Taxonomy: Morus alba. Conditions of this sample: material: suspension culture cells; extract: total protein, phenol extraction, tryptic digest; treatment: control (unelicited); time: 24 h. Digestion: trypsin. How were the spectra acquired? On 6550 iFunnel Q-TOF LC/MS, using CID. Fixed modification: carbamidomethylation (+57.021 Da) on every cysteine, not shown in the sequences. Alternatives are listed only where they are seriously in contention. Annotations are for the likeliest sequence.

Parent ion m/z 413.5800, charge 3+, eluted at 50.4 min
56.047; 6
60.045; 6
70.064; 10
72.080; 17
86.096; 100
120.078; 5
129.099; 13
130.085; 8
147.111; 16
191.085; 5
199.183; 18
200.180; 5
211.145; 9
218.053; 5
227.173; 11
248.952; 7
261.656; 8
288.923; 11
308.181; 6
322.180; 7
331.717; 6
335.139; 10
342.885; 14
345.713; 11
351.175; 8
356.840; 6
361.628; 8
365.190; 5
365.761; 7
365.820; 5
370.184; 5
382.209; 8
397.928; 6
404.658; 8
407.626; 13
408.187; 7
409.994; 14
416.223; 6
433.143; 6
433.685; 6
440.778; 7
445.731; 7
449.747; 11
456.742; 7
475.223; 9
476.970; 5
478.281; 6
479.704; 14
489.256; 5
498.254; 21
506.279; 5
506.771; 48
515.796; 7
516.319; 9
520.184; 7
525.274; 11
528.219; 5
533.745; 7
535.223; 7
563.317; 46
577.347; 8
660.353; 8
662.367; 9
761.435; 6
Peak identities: {"147.111": "y1", "662.367": "y6", "761.435": "y7", "449.747": "y8²⁺", "506.771": "y9²⁺", "563.317": "y10²⁺", "227.173": "b2", "478.281": "b4", "577.347": "b5", "345.713": "b6²⁺", "130.085": "y1-NH3", "498.254": "y9-NH3²⁺", "199.183": "a2", "351.175": "internal-NHV", "365.190": "internal-LNH", "60.045": "S immonium", "72.080": "V immonium", "86.096": "L/I immonium"}
Proposed peptide: LLNHVLDLSSK (prob. 90%)
Modified residues: none
Elemental formula: C55H95N15O17
Monoisotopic mass: 1237.7030 Da
Mass error: +12.2 ppm
Backbone bonds with an ion: 7 of 10
Protein match: N-alpha-acetyltransferase 50 (L484_004662, W9RJ30)